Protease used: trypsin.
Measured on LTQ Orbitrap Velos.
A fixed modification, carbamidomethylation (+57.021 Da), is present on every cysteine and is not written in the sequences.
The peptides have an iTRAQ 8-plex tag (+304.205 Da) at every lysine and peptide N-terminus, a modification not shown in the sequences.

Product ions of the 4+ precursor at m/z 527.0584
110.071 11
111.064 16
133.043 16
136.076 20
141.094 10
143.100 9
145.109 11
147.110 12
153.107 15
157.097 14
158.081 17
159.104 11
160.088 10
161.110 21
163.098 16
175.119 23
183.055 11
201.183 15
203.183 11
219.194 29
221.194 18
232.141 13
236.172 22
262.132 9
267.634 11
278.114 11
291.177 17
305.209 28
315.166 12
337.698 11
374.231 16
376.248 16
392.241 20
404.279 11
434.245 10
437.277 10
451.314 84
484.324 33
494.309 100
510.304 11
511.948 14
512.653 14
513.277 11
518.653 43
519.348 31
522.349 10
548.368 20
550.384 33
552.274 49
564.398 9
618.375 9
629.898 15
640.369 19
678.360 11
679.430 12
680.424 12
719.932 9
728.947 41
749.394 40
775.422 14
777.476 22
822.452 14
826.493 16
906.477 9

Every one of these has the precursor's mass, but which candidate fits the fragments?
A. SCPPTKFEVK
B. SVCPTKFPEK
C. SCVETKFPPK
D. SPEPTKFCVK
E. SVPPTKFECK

SCPPTKFEVK, candidate A.

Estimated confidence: firm
What each peak is: 451.314 -> y1 | 552.274 -> b2 | 518.653 -> y8³⁺ | 728.947 -> y7²⁺ | 550.384 -> y2 | 305.209 -> cleaved tag | 777.476 -> y8²⁺ | 392.241 -> b1 | 640.369 -> b6²⁺ | 826.493 -> y4 | 133.043 -> C(cam) immonium | 629.898 -> y5²⁺ | 680.424 -> y6²⁺ | 679.430 -> y3